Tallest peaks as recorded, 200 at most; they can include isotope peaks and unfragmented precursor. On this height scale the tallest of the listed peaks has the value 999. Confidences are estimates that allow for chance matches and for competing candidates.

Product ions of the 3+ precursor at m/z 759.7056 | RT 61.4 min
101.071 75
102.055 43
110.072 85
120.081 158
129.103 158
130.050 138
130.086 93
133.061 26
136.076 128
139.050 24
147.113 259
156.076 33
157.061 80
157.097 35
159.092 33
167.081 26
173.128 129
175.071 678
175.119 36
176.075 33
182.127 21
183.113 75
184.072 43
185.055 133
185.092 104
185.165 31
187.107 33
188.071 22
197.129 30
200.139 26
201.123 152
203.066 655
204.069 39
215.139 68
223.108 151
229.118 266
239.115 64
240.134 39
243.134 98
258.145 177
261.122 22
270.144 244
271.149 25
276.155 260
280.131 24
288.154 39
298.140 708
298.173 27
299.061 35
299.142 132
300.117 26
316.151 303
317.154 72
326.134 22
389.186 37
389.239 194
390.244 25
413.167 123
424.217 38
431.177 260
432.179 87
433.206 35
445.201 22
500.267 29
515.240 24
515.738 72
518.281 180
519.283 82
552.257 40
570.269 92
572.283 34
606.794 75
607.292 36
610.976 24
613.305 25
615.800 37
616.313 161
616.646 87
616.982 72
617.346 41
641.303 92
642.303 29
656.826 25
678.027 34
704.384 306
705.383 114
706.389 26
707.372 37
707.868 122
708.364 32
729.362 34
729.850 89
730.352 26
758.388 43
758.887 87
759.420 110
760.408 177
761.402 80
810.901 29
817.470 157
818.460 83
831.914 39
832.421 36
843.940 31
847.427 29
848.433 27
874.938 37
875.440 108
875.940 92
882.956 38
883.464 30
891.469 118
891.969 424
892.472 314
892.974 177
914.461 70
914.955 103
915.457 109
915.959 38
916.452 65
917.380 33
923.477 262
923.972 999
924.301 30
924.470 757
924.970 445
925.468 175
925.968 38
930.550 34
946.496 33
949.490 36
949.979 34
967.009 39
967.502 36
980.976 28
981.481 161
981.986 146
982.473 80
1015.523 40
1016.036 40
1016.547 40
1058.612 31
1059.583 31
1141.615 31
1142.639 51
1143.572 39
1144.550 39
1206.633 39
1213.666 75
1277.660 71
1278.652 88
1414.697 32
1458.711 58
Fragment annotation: 147.113 -> y1 +K | 276.155 -> y2 +E | 389.239 -> y3 +I | 518.281 -> y4 +E | 617.346 -> y5 +V | 704.384 -> y6 +S | 817.470 -> y7 +L | 930.550 -> y8 +L | 1059.583 -> y9 +Q[+0.9840] | 1206.633 -> y10 +M[+15.9949] | 1277.660 -> y11 +A | 707.868 -> y12(2+) +H | 831.914 -> y14(2+) +FT | 875.440 -> y15(2+) +S | 923.972 -> y16(2+) +P | 981.481 -> y17(2+) +D | 203.066 -> b2 +DS | 316.151 -> b3 +L | 431.177 -> b4 +D | 129.103 -> y1-H2O | 130.086 -> y1-NH3 | 258.145 -> y2-H2O | 500.267 -> y4-H2O | 1213.666 -> y11-CH4SO | 891.969 -> y16-CH4SO(2+) | 914.955 -> y16-H2O(2+) | 185.055 -> b2-H2O | 298.140 -> b3-H2O | 413.167 -> b4-H2O | 175.071 -> a2 | 288.154 -> a3 | 157.097 -> internal PS-CO | 167.081 -> internal PS-H2O | 173.128 -> internal SL-CO | 183.113 -> internal SL-H2O | 185.092 -> internal PS | 187.107 -> internal SV | 201.123 -> internal SL | 215.139 -> internal Q[+0.9840]L-CO | 229.118 -> internal LD | 239.115 -> internal TH | 243.134 -> internal Q[+0.9840]L | 300.117 -> internal DPS | 433.206 -> internal PSFT | 570.269 -> internal PSFTH | 641.303 -> internal PSFTHA | 102.055 -> immonium E | 110.072 -> immonium H | 120.081 -> immonium F | 176.075 -> a2 13C | 204.069 -> b2 13C | 299.142 -> b3-H2O 13C | 317.154 -> b3 13C | 390.244 -> y3 13C | 432.179 -> b4 13C | 519.283 -> y4 13C | 642.303 -> internal PSFTHA 13C | 705.383 -> y6 13C | 706.389 -> y6 13C2 | 708.364 -> y12(2+) 13C | 832.421 -> y14(2+) 13C | 875.940 -> y15(2+) 13C | 892.472 -> y16-CH4SO(2+) 13C | 892.974 -> y16-CH4SO(2+) 13C2 | 915.457 -> y16-H2O(2+) 13C | 915.959 -> y16-H2O(2+) 13C2 | 924.470 -> y16(2+) 13C | 924.970 -> y16(2+) 13C2 | 925.468 -> y16(2+) 13C3 | 981.986 -> y17(2+) 13C | 1278.652 -> y11 13C
Call: DSLDPSFTHAM[+15.9949]Q[+0.9840]LLSVEIEK (confidence 0.98)
PTMs: oxidation on M11 and deamidation on Q12
Calculated mass: 2276.0882 Da
Precursor error: +3.0 ppm
Matched intensity: 72%
Cleavages seen: 17 of 19
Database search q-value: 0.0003

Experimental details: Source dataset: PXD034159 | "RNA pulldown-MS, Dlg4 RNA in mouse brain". This one is from Mus musculus. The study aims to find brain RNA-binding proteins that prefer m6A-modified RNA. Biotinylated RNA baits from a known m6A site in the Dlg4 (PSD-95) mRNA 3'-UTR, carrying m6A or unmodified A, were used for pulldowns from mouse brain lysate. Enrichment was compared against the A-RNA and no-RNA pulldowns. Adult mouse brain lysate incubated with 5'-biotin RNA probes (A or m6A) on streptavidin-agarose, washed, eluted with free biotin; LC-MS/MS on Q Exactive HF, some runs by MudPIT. Conditions of this sample: material: brain lysate; extract: RNA pulldown eluate (biotin elution). Proteolysis: trypsin. For these measurements the instrument was Q Exactive HF.